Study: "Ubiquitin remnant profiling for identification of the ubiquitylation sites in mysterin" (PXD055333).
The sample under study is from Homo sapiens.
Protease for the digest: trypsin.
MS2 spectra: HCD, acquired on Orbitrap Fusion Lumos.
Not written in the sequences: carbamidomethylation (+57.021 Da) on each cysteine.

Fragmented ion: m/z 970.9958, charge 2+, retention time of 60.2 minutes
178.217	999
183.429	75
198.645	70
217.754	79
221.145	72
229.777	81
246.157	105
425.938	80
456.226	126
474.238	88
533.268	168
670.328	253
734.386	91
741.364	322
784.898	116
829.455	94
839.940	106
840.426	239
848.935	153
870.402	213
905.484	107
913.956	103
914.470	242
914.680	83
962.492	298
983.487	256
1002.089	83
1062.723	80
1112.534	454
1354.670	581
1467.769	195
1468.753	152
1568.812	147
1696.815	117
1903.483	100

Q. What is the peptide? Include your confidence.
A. MLQTLK[+114.0429]ELEAHSAEAR
Est. probability: 99%
Alternatives: nothing close

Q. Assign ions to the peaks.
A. 246.16 y2 | 456.23 b4-18 | 474.24 b4 | 533.27 y5 | 670.33 y6 | 734.39 y12(2+) | 741.36 y7 | 784.90 y13(2+) | 829.46 b6 | 839.94 y14-18(2+) | 840.43 y14-17(2+) | 848.94 y14(2+) | 870.40 y8 | 905.48 y15(2+) | 962.49 parent-17(2+) | 983.49 y9 | 1112.53 y10 | 1354.67 y11 | 1467.77 y12 | 1568.81 y13

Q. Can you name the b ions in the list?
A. b4 and b6.

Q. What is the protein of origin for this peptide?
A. Myb-binding protein 1A (MYBBP1A, Q9BQG0), residues 576 to 591.

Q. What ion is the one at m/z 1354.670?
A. m/z 1354.670, ion y11, the last 11 residues (KELEAHSAEAR), charge 1+.

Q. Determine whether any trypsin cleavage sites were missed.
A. No.